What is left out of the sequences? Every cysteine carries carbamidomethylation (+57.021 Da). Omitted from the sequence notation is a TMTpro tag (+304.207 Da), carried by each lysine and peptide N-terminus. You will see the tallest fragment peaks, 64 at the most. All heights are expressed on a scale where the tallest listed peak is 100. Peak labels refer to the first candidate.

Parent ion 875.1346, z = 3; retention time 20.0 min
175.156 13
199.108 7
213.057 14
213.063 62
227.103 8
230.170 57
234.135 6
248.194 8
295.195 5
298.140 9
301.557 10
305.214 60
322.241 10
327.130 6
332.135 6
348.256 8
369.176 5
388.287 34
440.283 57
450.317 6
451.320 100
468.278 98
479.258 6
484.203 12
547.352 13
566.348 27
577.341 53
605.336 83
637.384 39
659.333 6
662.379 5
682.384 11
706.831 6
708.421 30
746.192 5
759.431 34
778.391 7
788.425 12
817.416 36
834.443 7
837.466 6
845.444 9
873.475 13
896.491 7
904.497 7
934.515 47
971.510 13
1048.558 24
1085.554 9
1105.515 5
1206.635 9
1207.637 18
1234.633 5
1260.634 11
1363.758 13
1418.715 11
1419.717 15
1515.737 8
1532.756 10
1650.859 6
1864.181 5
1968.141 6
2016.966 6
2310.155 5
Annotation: y1 at 451.320, y2 at 566.348, y3 at 637.384, y4 at 708.421, y5 at 837.466, y6 at 934.515, y7 at 1048.558, y9 at 1260.634, b1 at 468.278, b2 at 605.336, b4 at 817.416, b6 at 1363.758, b6^2 at 682.384, b8^2 at 788.425, b9^2 at 845.444, a1 at 440.283, a2 at 577.341, internal-PE-28 at 199.108, internal-PE at 227.103, internal-PEA at 298.140, internal-NPD at 327.130, internal-PEAA at 369.176, internal-PEAAD at 484.203, internal-KN at 547.352, internal-DKN at 662.379, internal-PDKN at 759.431, internal-PDKNPD at 971.510, tag ion at 305.214
Plausible peptides:
- YHPDKNPDNPEAADK (confidence 0.99)
Mods: only the fixed ones
Elemental formula: C97[13C]21H182N24[15N]6O36
Theoretical neutral mass: 2622.3860 Da
Precursor mass error: -1.5 ppm
Residues whose order the peaks leave open: P3-D4, K5-N6, P7-D8

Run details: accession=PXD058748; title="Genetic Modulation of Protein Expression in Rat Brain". The biological material was derived from Rattus norvegicus. Conditions of this sample: material: whole brain. Digestion: trypsin. Setup: Orbitrap Fusion, HCD.